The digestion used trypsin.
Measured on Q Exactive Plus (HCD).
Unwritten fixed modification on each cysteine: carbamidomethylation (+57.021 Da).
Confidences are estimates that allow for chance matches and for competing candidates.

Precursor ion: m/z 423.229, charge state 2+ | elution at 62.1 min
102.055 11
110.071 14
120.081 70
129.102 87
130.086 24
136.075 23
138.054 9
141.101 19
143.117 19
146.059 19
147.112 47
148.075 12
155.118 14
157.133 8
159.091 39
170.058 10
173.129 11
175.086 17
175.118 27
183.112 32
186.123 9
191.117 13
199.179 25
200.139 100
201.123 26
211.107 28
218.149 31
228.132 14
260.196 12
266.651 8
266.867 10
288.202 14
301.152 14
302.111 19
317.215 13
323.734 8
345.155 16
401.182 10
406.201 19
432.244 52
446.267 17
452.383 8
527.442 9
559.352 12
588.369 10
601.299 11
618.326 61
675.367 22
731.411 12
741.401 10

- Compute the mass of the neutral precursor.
  844.443 Da. Working: subtract the proton mass 1.00728 from the m/z, then multiply by 2.

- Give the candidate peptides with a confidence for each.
  1. NLWDVAK	almost certain

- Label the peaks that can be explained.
  200.139 [a(2)], 129.102 [y(1)-H2O], 618.326 [y(5)], 432.244 [y(4)], 147.112 [y(1)], 159.091 [immonium W], 218.149 [y(2)], 211.107 [b(2)-NH3], 201.123 [y(2)-NH3], 130.086 [y(1)-NH3], 302.111 [int. WD], 228.132 [b(2)], 301.152 [y(5)-NH3++], 317.215 [y(3)], 731.411 [y(6)], 601.299 [y(5)-NH3], 401.182 [int. WDV]